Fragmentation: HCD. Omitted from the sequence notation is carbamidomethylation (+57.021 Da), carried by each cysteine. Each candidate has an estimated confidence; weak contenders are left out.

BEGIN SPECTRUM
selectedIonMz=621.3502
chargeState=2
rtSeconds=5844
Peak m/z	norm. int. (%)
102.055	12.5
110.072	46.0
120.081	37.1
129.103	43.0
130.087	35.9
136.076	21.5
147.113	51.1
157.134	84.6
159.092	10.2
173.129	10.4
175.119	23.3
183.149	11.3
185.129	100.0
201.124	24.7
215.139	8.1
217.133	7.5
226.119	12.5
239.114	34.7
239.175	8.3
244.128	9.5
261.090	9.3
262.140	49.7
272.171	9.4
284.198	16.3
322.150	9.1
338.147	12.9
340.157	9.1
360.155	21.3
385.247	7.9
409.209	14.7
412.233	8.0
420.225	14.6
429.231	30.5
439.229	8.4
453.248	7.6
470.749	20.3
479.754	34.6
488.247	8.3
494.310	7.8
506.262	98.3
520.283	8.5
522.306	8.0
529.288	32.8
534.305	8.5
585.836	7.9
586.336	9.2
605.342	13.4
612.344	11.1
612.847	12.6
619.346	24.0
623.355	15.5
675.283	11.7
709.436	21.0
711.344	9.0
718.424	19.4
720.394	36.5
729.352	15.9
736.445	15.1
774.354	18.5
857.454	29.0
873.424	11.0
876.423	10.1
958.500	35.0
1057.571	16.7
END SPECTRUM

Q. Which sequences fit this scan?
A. ALVTHTLPFDK, 99%

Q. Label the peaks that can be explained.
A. 147.113 is y(1); 262.140 is y(2); 409.209 is y(3); 506.262 is y(4); 619.346 is y(5); 720.394 is y(6); 857.454 is y(7); 429.231 is y(7)++; 958.500 is y(8); 479.754 is y(8)++; 1057.571 is y(9); 529.288 is y(9)++; 585.836 is y(10)++; 185.129 is b(2); 284.198 is b(3); 385.247 is b(4); 522.306 is b(5); 623.355 is b(6); 129.103 is y(1)-H2O; 130.087 is y(1)-NH3; 244.128 is y(2)-H2O; 488.247 is y(4)-H2O; 420.225 is y(7)-H2O++; 470.749 is y(8)-H2O++; 520.283 is y(9)-H2O++; 605.342 is b(6)-H2O; 718.424 is b(7)-H2O; 157.134 is a(2); 494.310 is a(5); 612.344 is prec-H2O++; 173.129 is int. VT-CO; 201.124 is int. VT; 215.139 is int. TL; 239.114 is int. TH; 360.155 is int. PFD; 439.229 is int. VTHT; 453.248 is int. THTL; 110.072 is immonium H; 120.081 is immonium F; 586.336 is y(10)++ iso1; 612.847 is prec-H2O++ iso1